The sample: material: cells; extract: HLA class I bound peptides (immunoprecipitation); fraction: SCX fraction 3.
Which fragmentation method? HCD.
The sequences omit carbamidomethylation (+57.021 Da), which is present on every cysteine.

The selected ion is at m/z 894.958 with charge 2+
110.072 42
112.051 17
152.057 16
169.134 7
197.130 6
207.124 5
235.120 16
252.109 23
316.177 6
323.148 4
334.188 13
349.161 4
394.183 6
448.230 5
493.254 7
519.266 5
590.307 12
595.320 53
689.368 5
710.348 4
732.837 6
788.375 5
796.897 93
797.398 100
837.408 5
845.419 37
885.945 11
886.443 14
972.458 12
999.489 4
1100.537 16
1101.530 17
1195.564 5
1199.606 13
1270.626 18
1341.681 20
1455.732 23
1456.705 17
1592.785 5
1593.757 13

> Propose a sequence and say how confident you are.
VPHNAAVQVYDYREK
Confidence: secure

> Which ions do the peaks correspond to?
  110.072 imm(H)
  169.134 a2
  197.130 b2
  207.124 int(PH-CO)
  235.120 int(PH)
  252.109 int(HN)
  316.177 b3-H2O
  323.148 int(HNA)
  334.188 b3
  349.161 int(PHN)
  394.183 int(HNAA)
  448.230 b4
  519.266 b5
  590.307 b6
  595.320 y4
  689.368 b7
  710.348 y5
  788.375 y13-NH3++
  796.897 y13++
  797.398 y13++ iso1
  845.419 y14++
  885.945 p-H2O++
  886.443 p-NH3++
  1100.537 y8
  1199.606 y9
  1270.626 y10
  1341.681 y11
  1455.732 y12
  1592.785 y13

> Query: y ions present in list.
y4, y5, y8, y9, y10, y11, y12, y13 and y14.

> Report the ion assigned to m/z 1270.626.
m/z 1270.626 is assigned as y10, that is, the last 10 residues (AVQVYDYREK), charge 1+.